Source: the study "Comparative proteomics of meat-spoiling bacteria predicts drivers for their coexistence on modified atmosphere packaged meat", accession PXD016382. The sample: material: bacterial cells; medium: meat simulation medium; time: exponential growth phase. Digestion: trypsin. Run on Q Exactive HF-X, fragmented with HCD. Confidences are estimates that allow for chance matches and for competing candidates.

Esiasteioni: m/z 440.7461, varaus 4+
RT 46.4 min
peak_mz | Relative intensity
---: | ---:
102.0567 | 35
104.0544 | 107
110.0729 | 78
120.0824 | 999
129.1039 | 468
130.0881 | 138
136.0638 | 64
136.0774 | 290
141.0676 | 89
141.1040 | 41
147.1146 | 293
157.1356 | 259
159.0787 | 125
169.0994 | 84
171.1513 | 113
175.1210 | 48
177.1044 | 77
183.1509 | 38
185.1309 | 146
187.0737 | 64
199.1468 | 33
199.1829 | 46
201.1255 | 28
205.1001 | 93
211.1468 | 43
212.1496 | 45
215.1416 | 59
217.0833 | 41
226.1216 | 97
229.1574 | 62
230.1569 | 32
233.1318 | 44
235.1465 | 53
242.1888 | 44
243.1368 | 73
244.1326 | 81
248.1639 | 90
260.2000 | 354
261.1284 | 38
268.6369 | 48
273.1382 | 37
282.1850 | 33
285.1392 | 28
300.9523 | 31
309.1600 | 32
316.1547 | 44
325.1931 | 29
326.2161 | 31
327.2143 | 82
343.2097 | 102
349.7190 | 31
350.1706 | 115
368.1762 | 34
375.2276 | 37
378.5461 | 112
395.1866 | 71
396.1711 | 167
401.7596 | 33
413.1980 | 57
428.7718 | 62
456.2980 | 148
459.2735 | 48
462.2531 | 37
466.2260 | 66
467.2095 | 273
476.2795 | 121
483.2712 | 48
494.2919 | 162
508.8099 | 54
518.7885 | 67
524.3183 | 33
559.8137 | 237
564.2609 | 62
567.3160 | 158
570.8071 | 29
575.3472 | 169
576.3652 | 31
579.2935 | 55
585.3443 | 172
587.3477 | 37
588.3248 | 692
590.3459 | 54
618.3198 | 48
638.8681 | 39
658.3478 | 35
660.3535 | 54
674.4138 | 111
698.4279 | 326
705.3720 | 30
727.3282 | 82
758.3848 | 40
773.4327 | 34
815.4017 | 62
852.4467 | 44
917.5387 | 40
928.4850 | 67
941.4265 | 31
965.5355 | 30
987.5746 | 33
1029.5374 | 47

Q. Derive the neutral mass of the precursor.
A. The expression (m/z − 1.00728) × 4 evaluates to 1758.955 Da.

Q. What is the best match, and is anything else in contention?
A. QFHAPYVDKVVTDLK
Estimated probability: 99%
Next best: none close

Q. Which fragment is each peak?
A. 120.0824 is imm. F | 129.1039 is y1-H2O | 260.2000 is y2 | 147.1146 is y1 | 136.0774 is imm. Y | 467.2095 is b4-NH3 | 575.3472 is y5 | 396.1711 is b3-NH3 | 130.0881 is y1-NH3 | 476.2795 is y4 | 674.4138 is y6 | 727.3282 is b6-NH3 | 110.0729 is imm. H | 395.1866 is b3-H2O | 466.2260 is b4-H2O | 564.2609 is b5-NH3 | 413.1980 is b3 | 508.8099 is y9²⁺ | 590.3459 is y10²⁺ | 459.2735 is y8²⁺ | 242.1888 is y2-H2O | 316.1547 is int. VTD | 917.5387 is y8 | 638.8681 is y11²⁺ | 375.2276 is y3 | 401.7596 is y7²⁺ | 941.4265 is b8-NH3

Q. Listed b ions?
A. b3.

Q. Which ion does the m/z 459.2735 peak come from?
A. m/z 459.2735 is y8²⁺: the last 8 residues (DKVVTDLK), charge 2+.

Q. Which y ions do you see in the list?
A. y1, y2, y3, y4, y5, y6, y7, y8, y9, y10 and y11.